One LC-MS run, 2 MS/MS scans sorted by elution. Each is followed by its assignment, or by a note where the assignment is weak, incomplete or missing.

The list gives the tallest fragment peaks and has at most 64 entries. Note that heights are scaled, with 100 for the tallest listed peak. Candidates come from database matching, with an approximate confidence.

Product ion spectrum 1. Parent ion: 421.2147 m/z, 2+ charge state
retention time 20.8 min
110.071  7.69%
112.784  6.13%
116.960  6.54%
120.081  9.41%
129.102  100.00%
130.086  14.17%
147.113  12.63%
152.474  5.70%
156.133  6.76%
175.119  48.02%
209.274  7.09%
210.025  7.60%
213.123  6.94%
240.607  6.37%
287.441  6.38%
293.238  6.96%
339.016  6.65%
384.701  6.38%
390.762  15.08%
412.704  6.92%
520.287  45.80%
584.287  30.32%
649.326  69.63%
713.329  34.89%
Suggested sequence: none found

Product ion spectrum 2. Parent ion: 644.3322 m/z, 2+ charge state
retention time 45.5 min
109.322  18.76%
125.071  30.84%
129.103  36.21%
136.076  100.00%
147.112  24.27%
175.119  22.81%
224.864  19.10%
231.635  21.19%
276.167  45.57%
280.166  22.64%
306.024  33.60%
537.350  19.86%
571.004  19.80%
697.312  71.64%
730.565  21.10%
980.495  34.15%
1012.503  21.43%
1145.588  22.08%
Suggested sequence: KFQGRFTM[+15.9949]TR
Estimated probability: 0.60
Peak assignments: y1 (175.119), b2 (276.167), b8 (1012.503)

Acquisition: Source species: Homo sapiens. Experimental condition: run type: fraction series; material: kidney cortex biopsy, pooled; fraction: gel slice 23. Enzyme used for proteolysis: trypsin. Acquired on Q Exactive HF.